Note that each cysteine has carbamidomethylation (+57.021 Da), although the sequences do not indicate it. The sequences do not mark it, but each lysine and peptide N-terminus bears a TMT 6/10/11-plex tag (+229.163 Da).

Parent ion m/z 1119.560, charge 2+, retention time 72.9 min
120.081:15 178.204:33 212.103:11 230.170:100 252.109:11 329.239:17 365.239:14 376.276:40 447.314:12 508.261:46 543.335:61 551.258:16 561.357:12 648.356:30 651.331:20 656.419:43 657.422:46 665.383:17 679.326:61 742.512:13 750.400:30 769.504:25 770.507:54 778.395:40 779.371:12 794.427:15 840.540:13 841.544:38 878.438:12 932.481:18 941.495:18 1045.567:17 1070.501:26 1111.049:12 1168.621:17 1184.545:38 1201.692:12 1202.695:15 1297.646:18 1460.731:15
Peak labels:
120.081 immonium F
230.170 cleaved tag
365.239 a1
376.276 y1
447.314 y2
508.261 b2
648.356 y3-NH3
651.331 a4
665.383 y3
679.326 b4
750.400 a5
778.395 b5
794.427 y4
941.495 y5
1070.501 b7
1111.049 precursor-NH3++
1168.621 y7
1184.545 b8
1460.731 y9
Likeliest peptide: YDGNVYENLFEW[Dioxidation]AK - highly likely
Calculated mass: 2237.1046 Da
Explained intensity: 53%
Cleavages seen: 10 of 13
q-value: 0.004
Order not fixed by the main ion series: Y1-D2, G3-N4, Y6-E7

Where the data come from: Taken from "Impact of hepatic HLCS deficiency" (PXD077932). The sample was prepared from Mus musculus. Recorded for this sample: run type: fraction series; material: liver; genotype: Hlcs floxed; time: 24 h fasted; tmt mix: eGFP-injected control and iCre-injected Hlcs liver knockout; fraction: 7. For digestion, trypsin was used. Acquired on Orbitrap Fusion Lumos with HCD.